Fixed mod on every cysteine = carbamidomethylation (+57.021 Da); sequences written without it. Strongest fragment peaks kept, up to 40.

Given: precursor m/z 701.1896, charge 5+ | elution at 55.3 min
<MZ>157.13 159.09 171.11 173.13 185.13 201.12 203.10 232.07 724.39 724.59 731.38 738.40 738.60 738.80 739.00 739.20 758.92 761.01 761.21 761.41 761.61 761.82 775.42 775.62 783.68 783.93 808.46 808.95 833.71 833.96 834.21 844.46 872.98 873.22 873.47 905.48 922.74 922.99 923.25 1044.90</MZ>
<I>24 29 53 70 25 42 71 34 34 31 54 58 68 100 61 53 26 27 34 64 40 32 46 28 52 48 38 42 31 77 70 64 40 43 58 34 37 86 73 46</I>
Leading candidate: AVTVTGVNRFITAELWQKESVSLKLTNNLNR
Estimated confidence: possible
Peak labels:
159.09 imm W
171.11 b2+
724.39 b8-H2O+
731.38 y6+
808.46 y14++
808.95 y14++ M+1
844.46 y7+

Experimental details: organism=Drosophila melanogaster. TurboID proximity labeling in Drosophila ovaries was used to map the proximal proteome of the piRNA biogenesis endoribonuclease Zucchini (Zuc). Biotinylated peptides from ovaries expressing Zuc-TurboID were compared with a control TurboID construct, here a nuclear export signal (NES) TurboID. Conditions of this sample: material: ovary; genotype: transgenic Zucchini-TurboID; treatment: bait: Zucchini-TurboID; extract: streptavidin-enriched biotinylated peptides. Proteins were digested with trypsin. The measurements used Orbitrap Eclipse as the mass spectrometer and HCD for fragmentation.